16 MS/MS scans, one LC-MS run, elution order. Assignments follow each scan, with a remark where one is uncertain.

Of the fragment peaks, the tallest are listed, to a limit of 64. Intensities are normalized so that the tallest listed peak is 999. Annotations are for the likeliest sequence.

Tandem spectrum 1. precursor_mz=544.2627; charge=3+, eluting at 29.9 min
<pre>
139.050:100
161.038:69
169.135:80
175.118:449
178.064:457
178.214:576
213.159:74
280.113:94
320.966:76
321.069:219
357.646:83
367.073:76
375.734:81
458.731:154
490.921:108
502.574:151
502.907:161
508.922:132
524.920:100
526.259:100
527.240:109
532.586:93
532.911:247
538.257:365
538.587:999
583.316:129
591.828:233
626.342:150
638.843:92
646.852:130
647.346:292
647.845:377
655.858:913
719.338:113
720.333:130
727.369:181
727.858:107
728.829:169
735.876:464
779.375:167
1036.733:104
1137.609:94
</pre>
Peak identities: 175.118: y1 +R, 591.828: y10²⁺, 655.858: y11²⁺ +Q, 735.876: y12²⁺ +C[Carbamidomethyl], 490.921: y12³⁺, 321.069: b2 +C[Carbamidomethyl]C[Carbamidomethyl], 728.829: b12²⁺, 583.316: y10-NH3²⁺, 646.852: y11-H2O²⁺, 647.346: y11-NH3²⁺, 538.257: prec-H2O³⁺, 538.587: prec-NH3³⁺, 647.845: y11-NH3²⁺ isotope
Possible sequences:
#1 C[Carbamidomethyl]C[Carbamidomethyl]QD[Dehydrated]GVTRLPMRR [very low]
#2 C[Carbamidomethyl]C[Carbamidomethyl]QDGVT[Dehydrated]RLPMRR [very low]
The site of the modification is ambiguous.

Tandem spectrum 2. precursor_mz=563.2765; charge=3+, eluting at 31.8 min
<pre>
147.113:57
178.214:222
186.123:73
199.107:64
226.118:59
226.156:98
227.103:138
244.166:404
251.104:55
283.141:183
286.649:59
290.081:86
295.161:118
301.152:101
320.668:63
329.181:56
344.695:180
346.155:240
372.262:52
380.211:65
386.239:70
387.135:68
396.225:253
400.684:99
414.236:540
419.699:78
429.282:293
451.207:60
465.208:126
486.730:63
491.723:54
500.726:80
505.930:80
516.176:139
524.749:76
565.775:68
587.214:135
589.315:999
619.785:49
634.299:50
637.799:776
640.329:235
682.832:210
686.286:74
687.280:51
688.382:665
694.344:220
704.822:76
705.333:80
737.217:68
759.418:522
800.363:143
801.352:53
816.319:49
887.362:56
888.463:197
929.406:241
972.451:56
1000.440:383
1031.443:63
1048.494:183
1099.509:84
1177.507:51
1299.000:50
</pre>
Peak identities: 147.113: y1 +K, 244.166: y2 +P, 372.262: y3 +K, 429.282: y4 +G, 589.315: y5 +C[Carbamidomethyl], 295.161: y5²⁺, 688.382: y6 +V, 344.695: y6²⁺, 759.418: y7 +A, 380.211: y7²⁺, 888.463: y8 +E, 1048.494: y9 +C[Carbamidomethyl], 524.749: y9²⁺, 637.799: y11²⁺ +PE, 694.344: y12²⁺ +L, 505.930: y13³⁺ +K, 301.152: b3 +GDK, 414.236: b4 +L, 640.329: b6 +PE, 320.668: b6²⁺, 800.363: b7 +C[Carbamidomethyl], 400.684: b7²⁺, 929.406: b8 +E, 465.208: b8²⁺, 1000.440: b9 +A, 500.726: b9²⁺, 1099.509: b10 +V, 226.156: y2-H2O, 286.649: y5-NH3²⁺, 283.141: b3-H2O, 396.225: b4-H2O, 199.107: b4-NH3²⁺, 491.723: b9-H2O²⁺, 386.239: a4, 972.451: a9, 186.123: int(GK), 227.103: int(PE), 290.081: int(EC[Carbamidomethyl]), 346.155: int(C[Carbamidomethyl]GK), 387.135: int(PEC[Carbamidomethyl]), 516.176: int(PEC[Carbamidomethyl]E), 587.214: int(PEC[Carbamidomethyl]EA), 686.286: int(PEC[Carbamidomethyl]EAV)
Possible sequences:
#1 GDKLPEC[Carbamidomethyl]EAVC[Carbamidomethyl]GKPK [very high]
PTMs: carbamidomethylation on C7 and carbamidomethylation on C11

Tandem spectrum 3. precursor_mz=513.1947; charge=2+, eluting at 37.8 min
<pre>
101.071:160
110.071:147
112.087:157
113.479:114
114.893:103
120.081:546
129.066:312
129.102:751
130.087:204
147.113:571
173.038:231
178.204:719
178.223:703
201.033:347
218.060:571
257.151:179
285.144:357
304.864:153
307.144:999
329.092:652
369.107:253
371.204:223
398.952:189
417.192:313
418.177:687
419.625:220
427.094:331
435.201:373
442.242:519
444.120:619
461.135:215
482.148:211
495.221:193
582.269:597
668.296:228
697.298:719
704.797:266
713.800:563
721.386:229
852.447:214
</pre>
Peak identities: 147.113: y1 +K, 307.144: y2 +C[Carbamidomethyl], 435.201: y3 +Q, 582.269: y4 +F, 697.298: y5 +D, 201.033: b2 +C[Pyro-carbamidomethyl]G, 329.092: b3 +Q, 444.120: b4 +D, 129.102: y1-H2O, 130.087: y1-NH3, 417.192: y3-H2O, 418.177: y3-NH3, 427.094: b4-NH3, 173.038: a2, 101.071: immonium Q, 120.081: immonium F
Possible sequences:
#1 C[Pyro-carbamidomethyl]GQDFQC[Carbamidomethyl]K [moderate]

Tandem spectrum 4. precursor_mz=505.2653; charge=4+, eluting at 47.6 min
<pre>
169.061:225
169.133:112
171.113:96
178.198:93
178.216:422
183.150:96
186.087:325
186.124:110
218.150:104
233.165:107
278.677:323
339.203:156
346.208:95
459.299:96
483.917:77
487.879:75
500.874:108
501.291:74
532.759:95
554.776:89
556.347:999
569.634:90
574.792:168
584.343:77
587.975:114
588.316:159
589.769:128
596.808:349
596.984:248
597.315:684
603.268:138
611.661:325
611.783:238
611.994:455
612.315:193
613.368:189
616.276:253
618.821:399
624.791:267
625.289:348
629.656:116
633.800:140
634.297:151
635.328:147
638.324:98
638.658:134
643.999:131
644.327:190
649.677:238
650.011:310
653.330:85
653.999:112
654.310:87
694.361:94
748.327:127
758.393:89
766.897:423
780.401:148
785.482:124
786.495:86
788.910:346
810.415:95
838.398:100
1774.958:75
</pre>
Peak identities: 218.150: y2 +AK, 346.208: y3 +Q, 459.299: y4 +I, 556.347: y5 +P, 278.677: y5²⁺, 788.910: y14²⁺, 587.975: y16³⁺ +GK, 611.661: y17³⁺ +A, 649.677: y18³⁺ +N, 186.087: b2 +AN, 633.800: b12²⁺, 780.401: y14-NH3²⁺, 169.061: b2-NH3, 624.791: b12-H2O²⁺, 625.289: b12-NH3²⁺, 339.203: int(PIQ), 611.994: y17³⁺ isotope, 634.297: b12²⁺ isotope, 650.011: y18³⁺ isotope
Possible sequences:
#1 ANAGKPKDPTFTPVPIQAK, carrying a calcium ion in place of two protons (+37.947 Da) at an undetermined site [high]

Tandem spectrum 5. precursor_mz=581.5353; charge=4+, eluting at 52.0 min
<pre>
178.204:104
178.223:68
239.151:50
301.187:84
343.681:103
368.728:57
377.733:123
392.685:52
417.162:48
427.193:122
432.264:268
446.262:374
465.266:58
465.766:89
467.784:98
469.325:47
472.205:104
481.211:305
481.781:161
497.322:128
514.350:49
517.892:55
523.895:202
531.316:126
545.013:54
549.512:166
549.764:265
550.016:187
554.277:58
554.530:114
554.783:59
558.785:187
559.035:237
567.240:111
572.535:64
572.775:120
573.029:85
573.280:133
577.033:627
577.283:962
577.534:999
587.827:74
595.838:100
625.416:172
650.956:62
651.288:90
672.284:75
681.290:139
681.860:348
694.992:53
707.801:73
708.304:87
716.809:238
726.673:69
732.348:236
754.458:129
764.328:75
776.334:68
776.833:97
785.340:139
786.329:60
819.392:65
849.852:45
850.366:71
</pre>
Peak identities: no ion series assigned
Possible sequences: no reliable match

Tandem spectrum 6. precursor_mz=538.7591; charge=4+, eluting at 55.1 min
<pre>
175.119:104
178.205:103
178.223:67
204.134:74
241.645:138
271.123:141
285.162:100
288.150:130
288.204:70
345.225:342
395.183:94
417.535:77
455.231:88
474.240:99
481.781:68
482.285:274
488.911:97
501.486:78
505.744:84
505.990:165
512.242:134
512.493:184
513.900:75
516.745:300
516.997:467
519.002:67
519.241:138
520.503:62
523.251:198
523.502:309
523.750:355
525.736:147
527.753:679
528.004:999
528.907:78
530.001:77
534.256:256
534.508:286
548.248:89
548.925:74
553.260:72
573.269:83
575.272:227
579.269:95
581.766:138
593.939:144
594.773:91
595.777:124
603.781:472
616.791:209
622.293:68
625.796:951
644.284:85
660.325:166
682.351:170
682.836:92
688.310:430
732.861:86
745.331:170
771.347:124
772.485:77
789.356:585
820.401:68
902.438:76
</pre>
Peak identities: 175.119: y1 +R, 288.204: y2 +L, 345.225: y3 +G, 482.285: y4 +H, 241.645: y4²⁺, 285.162: y5²⁺ +S, 525.736: y9²⁺, 575.272: y10²⁺ +V, 625.796: y11²⁺ +T, 417.535: y11³⁺, 455.231: y12³⁺ +I, 732.861: y13²⁺ +T, 488.911: y13³⁺, 622.293: y17³⁺, 288.150: b2 +MR, 688.310: b6, 789.356: b7 +T, 395.183: b7²⁺, 902.438: b8 +I, 616.791: y11-H2O²⁺, 271.123: b2-NH3, 771.347: b7-H2O, 534.256: prec-H2O⁴⁺, 534.508: prec-NH3⁴⁺
Possible sequences:
#1 MRPSTDTITVTVENSHGLR with a calcium ion in place of two protons (+37.947 Da); the site is not settled [high]

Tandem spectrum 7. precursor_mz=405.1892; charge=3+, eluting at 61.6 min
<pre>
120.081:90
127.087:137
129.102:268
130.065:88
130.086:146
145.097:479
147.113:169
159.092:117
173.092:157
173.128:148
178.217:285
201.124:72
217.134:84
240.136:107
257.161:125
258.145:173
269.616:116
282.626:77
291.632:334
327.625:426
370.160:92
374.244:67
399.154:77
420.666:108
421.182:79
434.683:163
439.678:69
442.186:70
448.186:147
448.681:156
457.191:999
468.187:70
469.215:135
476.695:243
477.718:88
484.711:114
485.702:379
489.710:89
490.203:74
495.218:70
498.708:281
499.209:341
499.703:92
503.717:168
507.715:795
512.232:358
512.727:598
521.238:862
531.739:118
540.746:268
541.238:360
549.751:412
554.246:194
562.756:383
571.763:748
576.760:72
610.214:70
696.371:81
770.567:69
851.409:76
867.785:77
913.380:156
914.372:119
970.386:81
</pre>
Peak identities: 147.113: y1 +K, 374.244: y3 +VQ, 421.182: y6²⁺ +QD[Cation:Ca]W, 477.718: y7²⁺ +I, 521.238: y8²⁺ +S, 571.763: y9²⁺ +T, 173.092: b2 +AT, 129.102: y1-H2O, 130.086: y1-NH3, 257.161: y2-H2O, 258.145: y2-NH3, 469.215: y7-NH3²⁺, 512.232: y8-H2O²⁺, 512.727: y8-NH3²⁺, 562.756: y9-H2O²⁺, 145.097: a2, 159.092: immonium W
Possible sequences:
#1 ATSIQDWVQK plus a calcium ion in place of two protons (+37.947 Da), site not determined [high]

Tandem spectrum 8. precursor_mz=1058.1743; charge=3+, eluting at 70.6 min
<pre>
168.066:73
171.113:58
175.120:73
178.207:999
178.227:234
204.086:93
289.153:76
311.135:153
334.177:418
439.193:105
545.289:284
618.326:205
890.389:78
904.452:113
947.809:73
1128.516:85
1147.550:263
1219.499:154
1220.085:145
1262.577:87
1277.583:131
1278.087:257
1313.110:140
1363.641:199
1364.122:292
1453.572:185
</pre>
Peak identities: 618.326: y5, 904.452: y8 +SAQ, 1147.550: y10 +GW, 1262.577: y11 +N[Deamidated], 1220.085: y22²⁺, 1277.583: y23²⁺ +D, 1313.110: y24²⁺ +A, 1363.641: y25²⁺ +T, 171.113: b2 +LG, 334.177: b3 +Y, 1278.087: b24²⁺
Possible sequences:
#1 LGYITADGETSGSITC[Carbamidomethyl]RKN[Deamidated]GWSAQPTC[Carbamidomethyl]IK [high]
PTMs: carbamidomethylation on C16, deamidation on N19 and carbamidomethylation on C27

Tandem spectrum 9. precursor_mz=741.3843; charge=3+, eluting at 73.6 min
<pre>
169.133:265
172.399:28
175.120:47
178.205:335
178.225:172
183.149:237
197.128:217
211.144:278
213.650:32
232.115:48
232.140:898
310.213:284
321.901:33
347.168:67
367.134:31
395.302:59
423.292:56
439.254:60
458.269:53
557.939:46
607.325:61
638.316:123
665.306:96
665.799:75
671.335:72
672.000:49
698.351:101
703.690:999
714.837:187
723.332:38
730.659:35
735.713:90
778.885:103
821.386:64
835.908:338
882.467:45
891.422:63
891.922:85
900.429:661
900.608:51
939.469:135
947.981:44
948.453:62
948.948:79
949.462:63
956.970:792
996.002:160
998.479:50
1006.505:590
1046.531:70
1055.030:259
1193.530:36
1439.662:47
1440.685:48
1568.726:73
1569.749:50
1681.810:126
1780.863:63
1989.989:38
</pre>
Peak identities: 175.120: y1 +R, 232.140: y2 +G, 347.168: y3 +N[Deamidated], 607.325: y5 +FL, 665.306: y10²⁺, 714.837: y11²⁺ +V, 778.885: y12²⁺ +K, 835.908: y13²⁺ +N, 900.429: y14²⁺ +E, 956.970: y15²⁺ +I, 638.316: y15³⁺, 1006.505: y16²⁺ +V, 671.335: y16³⁺, 1055.030: y17²⁺ +P, 703.690: y17³⁺, 211.144: b2 +LP, 310.213: b3 +V, 423.292: b4 +I, 996.002: b16²⁺, 891.422: y14-H2O²⁺, 891.922: y14-NH3²⁺, 948.453: y15-NH3²⁺, 183.149: a2, 395.302: a4, 735.713: prec-NH3³⁺, 169.133: int(PV-CO), 197.128: int(PV), 439.254: int(PVIE), 948.948: y15-NH3²⁺ isotope
Possible sequences:
#1 LPVIENKVC[Carbamidomethyl]NRYEFLN[Deamidated]GR [very high]
PTMs: carbamidomethylation on C9 and deamidation on N16

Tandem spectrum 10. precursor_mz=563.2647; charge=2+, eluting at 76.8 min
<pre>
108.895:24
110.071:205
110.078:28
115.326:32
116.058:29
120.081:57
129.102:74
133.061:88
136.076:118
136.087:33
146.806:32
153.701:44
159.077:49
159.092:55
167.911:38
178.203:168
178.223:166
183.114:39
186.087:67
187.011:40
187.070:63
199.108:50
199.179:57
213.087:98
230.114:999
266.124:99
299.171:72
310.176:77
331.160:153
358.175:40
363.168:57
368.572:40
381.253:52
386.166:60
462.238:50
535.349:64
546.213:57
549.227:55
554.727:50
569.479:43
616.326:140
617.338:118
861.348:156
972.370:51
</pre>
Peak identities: 133.061: y1 +N, 230.114: y2 +P, 331.160: y3 +T, 187.070: b2 +AD, 386.166: b5 +AGA, 549.227: b6 +Y, 213.087: y2-NH3, 159.077: a2, 199.108: int(TP), 363.168: int(AGAY), 120.081: immonium F, 136.076: immonium Y
Possible sequences:
#1 ADAGAYVFTPN [very high]
PTMs: none

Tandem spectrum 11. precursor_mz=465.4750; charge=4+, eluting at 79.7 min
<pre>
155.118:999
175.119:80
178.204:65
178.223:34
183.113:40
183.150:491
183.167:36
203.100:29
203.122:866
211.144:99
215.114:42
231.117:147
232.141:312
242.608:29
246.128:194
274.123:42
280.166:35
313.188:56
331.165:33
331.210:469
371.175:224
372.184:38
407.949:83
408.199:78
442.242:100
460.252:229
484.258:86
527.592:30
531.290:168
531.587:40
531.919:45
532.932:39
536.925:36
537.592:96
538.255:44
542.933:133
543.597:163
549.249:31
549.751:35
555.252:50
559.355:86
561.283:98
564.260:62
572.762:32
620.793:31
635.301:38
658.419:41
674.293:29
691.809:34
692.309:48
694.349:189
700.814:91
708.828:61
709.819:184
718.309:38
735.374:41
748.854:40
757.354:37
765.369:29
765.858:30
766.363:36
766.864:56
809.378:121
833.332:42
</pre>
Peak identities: 175.119: y1 +R, 232.141: y2 +G, 331.210: y3 +V, 242.608: y4²⁺ +E[Cation:Al], 555.252: y5 +A, 718.309: y6 +Y, 833.332: y7 +D, 709.819: y12²⁺, 766.363: y13²⁺ +I, 543.597: y14³⁺ +P, 407.949: y14⁴⁺, 231.117: b2 +VM, 215.114: y2-NH3, 564.260: y10-H2O²⁺, 620.793: y11-H2O²⁺, 700.814: y12-H2O²⁺, 757.354: y13-H2O²⁺, 203.122: a2, 313.188: int(PSK), 371.175: int(PIC[Carbamidomethyl]), 484.258: int(PIC[Carbamidomethyl]L), 408.199: y14⁴⁺ isotope, 766.864: y13²⁺ isotope
Possible sequences:
#1 VMPIC[Carbamidomethyl]LPSKDYAEVGR plus an aluminium ion in place of three protons (+23.958 Da), site not determined [high]

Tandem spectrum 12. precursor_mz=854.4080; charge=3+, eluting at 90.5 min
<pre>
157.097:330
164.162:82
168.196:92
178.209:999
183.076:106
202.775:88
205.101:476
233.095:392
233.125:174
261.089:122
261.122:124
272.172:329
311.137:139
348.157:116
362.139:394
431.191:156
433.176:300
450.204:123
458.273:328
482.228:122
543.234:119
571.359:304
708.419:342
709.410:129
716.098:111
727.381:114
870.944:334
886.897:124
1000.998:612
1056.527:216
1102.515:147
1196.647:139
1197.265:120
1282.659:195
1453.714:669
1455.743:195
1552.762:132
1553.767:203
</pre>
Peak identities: 272.172: y2 +PR, 458.273: y4 +SV, 571.359: y5 +L, 708.419: y6 +H, 1282.659: y11, 1453.714: y13 +GN, 870.944: y16²⁺ +STV, 1000.998: y18²⁺ +PY, 233.095: b2 +TM, 362.139: b3 +E, 433.176: b4 +A, 205.101: a2, 157.097: int(VG), 261.089: int(ME), 261.122: int(PY), 348.157: int(PYS)
Possible sequences:
#1 TMEAQPYSTVGNSN[Ammonia-loss]NYLHLSVPR [very low]
#2 TMEAQPYSTVGNSNN[Ammonia-loss]YLHLSVPR [very low]
#3 TMEAQPYSTVGN[Ammonia-loss]SNNYLHLSVPR [very low]
The site of the modification is ambiguous.

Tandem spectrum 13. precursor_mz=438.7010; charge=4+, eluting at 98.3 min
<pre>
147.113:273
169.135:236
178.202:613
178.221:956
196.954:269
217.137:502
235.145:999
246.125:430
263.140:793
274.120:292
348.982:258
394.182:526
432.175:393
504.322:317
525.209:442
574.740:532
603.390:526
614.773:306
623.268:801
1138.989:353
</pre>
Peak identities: 147.113: y1 +K, 525.209: y8²⁺, 574.740: y9²⁺ +V, 623.268: y10²⁺ +P, 263.140: b2 +YV, 394.182: b3 +M, 235.145: a2, 274.120: int(C[Carbamidomethyl]I)
Possible sequences:
#1 YVMLPVADQYNC[Carbamidomethyl]IK with a calcium ion in place of two protons (+37.947 Da); the site is not settled [low]

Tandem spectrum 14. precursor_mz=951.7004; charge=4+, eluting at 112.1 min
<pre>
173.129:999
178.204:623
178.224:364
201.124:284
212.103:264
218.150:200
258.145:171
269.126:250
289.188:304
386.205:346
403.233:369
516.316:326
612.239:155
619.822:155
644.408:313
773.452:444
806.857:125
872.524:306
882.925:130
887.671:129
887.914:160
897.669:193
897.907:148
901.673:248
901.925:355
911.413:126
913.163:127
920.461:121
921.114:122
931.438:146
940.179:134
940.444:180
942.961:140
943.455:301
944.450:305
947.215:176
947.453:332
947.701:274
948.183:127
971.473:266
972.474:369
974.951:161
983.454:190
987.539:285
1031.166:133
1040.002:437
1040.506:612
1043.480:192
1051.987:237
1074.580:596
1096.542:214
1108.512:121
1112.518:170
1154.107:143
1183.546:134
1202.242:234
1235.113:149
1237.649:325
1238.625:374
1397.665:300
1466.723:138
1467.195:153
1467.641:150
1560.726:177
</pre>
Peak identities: no ion series assigned
Possible sequences: not identified

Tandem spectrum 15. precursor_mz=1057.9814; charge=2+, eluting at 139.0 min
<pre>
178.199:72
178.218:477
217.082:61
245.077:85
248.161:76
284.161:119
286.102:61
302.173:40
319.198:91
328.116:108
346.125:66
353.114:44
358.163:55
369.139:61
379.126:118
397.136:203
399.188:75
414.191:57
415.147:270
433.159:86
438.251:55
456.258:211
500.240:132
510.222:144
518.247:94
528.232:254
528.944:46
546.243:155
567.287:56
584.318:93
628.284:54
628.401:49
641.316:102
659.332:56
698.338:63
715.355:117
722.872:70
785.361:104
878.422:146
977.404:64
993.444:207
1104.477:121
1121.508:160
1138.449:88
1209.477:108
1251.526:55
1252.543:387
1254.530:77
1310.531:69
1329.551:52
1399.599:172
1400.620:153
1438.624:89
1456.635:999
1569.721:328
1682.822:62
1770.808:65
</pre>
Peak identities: 248.161: y2 +TK, 319.198: y3 +A, 456.258: y4 +H, 584.318: y5 +Q, 715.355: y6 +M, 878.422: y7 +Y, 993.444: y8 +D, 1121.508: y9 +Q, 1252.543: y10 +M, 1399.599: y11 +F, 1456.635: y12 +G, 1569.721: y13 +L, 785.361: y13²⁺, 1682.822: y14 +L, 245.077: b2 +ED, 346.125: b3 +T, 433.159: b4 +S, 546.243: b5 +L, 659.332: b6 +L, 1400.620: b12, 302.173: y3-NH3, 438.251: y4-H2O, 567.287: y5-NH3, 1104.477: y9-NH3, 1438.624: y12-H2O, 328.116: b3-H2O, 415.147: b4-H2O, 528.232: b5-H2O, 641.316: b6-H2O, 698.338: b7-H2O, 217.082: a2, 518.247: a5
Possible sequences:
#1 EDTSLLGFMQDYMQHATK [very high]
PTMs: none

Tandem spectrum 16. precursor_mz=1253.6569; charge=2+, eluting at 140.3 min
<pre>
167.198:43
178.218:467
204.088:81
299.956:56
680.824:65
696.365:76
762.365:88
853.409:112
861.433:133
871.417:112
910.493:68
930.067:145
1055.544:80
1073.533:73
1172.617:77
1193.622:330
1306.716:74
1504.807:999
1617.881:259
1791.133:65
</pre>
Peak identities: 696.365: y5, 910.493: y7 +TL, 1193.622: y10 +PGE, 1306.716: y11 +L, 1504.807: y13 +PT, 1617.881: y14 +I, 871.417: b9-H2O
Possible sequences:
#1 GVQTESSTVIPTLPGETLTYVWK [high]
PTMs: none

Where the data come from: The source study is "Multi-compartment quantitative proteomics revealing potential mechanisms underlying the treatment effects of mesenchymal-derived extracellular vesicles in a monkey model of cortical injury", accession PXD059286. Sample origin: Macaca mulatta. Proteolysis was carried out with trypsin. The peptide ions were fragmented by HCD; the mass spectrometer was Orbitrap Fusion Lumos.